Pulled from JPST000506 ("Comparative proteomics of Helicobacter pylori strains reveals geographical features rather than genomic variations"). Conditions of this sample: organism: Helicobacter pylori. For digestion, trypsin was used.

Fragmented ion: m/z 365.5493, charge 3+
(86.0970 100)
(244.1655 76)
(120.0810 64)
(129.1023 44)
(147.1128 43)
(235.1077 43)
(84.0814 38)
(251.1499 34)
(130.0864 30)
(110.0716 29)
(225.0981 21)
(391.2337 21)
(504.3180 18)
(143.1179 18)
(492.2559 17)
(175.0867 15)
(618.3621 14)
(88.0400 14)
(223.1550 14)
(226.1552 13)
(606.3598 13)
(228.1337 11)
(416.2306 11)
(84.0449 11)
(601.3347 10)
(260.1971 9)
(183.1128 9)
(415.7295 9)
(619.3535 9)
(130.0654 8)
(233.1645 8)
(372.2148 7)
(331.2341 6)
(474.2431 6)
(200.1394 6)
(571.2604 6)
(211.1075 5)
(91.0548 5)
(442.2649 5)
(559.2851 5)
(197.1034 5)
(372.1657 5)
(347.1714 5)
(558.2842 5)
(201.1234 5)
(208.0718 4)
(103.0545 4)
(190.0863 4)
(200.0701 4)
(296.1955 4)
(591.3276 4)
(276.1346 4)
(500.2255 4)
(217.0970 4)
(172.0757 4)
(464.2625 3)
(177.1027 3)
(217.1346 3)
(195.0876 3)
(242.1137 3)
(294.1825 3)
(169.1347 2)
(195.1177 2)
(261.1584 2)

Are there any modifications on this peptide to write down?
Negative.

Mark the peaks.
y1 at 147.11; y2 at 244.17; y3 at 391.23; y4 at 504.32; b2 at 251.15; b5 at 492.26; b6 at 591.33; y1-H2O at 129.10; y1-NH3 at 130.09; y2-H2O at 226.16; b5-H2O at 474.24; a2 at 223.16; a5 at 464.26; IF-CO internal at 233.16; PSG internal at 242.11; IF internal at 261.16; PSGVIF internal at 601.33; Imm-K-NH3 at 84.08; Imm-L/I at 86.10; Imm-H at 110.07; Imm-F at 120.08

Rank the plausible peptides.
#1 HLPSGVIFPK | 99%